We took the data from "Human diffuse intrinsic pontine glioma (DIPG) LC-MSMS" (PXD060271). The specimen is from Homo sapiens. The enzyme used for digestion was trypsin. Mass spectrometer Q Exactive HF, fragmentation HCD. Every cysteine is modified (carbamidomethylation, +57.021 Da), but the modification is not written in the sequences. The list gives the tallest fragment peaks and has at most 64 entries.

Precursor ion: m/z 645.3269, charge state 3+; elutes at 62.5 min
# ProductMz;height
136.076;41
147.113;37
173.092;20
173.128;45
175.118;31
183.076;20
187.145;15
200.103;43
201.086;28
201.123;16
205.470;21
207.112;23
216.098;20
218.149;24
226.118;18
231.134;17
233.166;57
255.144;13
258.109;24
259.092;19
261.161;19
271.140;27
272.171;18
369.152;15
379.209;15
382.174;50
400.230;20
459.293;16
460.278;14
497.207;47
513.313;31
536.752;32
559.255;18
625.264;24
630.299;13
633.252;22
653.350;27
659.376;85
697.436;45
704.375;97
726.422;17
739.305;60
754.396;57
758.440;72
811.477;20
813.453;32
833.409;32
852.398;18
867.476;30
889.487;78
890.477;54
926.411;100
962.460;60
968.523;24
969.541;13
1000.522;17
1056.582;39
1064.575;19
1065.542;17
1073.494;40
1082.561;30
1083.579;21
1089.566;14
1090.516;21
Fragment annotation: 136.076 -> Imm-Y, 147.113 -> y1, 369.152 -> b4, 497.207 -> b5, 625.264 -> b6, 653.350 -> y5, 739.305 -> b7, 754.396 -> y6, 852.398 -> b8, 867.476 -> y7, 968.523 -> y8, 1064.575 -> y9-H2O, 1065.542 -> y9-NH3, 1082.561 -> y9
Candidate: HSSGQQNLNTITYETLK, probability 99%
Mods: none; Elemental formula: C82H132N24O30; Explained intensity: 22%; Bonds covered: 10 of 16; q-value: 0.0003; Observed mass: 1932.959 Da; Order not fixed by the main ion series: H1-G4, Y13-L16